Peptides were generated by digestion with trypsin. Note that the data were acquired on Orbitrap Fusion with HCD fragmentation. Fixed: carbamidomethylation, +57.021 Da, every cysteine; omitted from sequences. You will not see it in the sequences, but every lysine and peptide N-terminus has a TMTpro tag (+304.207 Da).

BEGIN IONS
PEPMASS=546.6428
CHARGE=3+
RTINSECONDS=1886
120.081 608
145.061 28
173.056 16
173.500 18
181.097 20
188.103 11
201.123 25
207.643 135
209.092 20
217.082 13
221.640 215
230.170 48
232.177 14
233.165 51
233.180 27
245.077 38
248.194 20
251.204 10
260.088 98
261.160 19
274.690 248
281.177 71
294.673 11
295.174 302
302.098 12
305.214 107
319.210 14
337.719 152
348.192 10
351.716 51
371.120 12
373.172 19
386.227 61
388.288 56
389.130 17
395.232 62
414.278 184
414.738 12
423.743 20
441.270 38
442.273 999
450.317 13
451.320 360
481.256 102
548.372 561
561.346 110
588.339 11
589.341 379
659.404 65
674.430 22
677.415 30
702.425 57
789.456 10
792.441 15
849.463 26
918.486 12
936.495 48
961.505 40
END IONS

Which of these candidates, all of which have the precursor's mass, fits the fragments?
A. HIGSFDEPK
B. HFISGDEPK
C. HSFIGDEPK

Best fit: B

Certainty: confident, 99%
Peak labels: 442.273 (b(1)) | 120.081 (immonium F) | 548.372 (y(2)) | 589.341 (b(2)) | 451.320 (y(1)) | 295.174 (b(2)^2) | 274.690 (y(2)^2) | 221.640 (b(1)^2) | 414.278 (a(1)) | 561.346 (a(2)) | 305.214 (tag ion) | 481.256 (b(6)^2) | 260.088 (int. SGD) | 659.404 (y(3)-H2O) | 395.232 (b(4)^2) | 386.227 (b(4)-H2O^2) | 702.425 (b(3)) | 233.165 (int. FI-CO) | 351.716 (b(3)^2) | 936.495 (y(6)) | 961.505 (b(6)) | 245.077 (int. DE) | 677.415 (y(3)) | 145.061 (int. SG) | 849.463 (y(5)) | 201.123 (int. IS) | 674.430 (a(3)) | 423.743 (b(5)^2) | 373.172 (int. ISGD) | 261.160 (int. FI) | 389.130 (int. SGDE) | 173.056 (int. GD) | 792.441 (y(4)) | 217.082 (int. DE-CO) | 302.098 (int. GDE) | 918.486 (y(6)-H2O) | 414.738 (b(5)-H2O^2) | 789.456 (b(4)) | 348.192 (int. FIS)